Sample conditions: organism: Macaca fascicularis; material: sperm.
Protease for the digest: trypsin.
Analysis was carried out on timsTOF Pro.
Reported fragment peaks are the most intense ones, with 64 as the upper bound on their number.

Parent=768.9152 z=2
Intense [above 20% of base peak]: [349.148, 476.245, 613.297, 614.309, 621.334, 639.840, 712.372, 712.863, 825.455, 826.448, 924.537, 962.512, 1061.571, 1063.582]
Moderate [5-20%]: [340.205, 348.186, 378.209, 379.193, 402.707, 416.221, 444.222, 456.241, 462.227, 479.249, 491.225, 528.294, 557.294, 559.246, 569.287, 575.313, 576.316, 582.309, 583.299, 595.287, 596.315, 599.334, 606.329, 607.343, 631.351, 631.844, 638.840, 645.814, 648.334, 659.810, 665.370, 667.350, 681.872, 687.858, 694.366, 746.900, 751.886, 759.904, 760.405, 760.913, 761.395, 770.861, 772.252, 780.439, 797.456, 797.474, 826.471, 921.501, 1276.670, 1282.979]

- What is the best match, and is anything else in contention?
  IFSNLHIVHPTMK [high, 99%]

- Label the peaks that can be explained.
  {"712.372": "b6", "476.245": "y4", "962.512": "y8", "825.455": "b7", "621.334": "b11-18^2", "349.148": "int(FSN)", "1061.571": "b9", "613.297": "y5", "924.537": "b8", "760.913": "precursor-17^2 iso1", "760.405": "precursor-17^2", "759.904": "precursor-18^2", "348.186": "b3", "379.193": "y3", "694.366": "b6-18", "575.313": "b5", "595.287": "y5-18", "557.294": "b5-18", "444.222": "b4-18", "1276.670": "y11", "462.227": "b4", "638.840": "y11^2", "797.456": "a7"}

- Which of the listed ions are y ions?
  y3, y4, y5, y8 and y11.

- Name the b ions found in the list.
  b3, b4, b5, b6, b7, b8 and b9.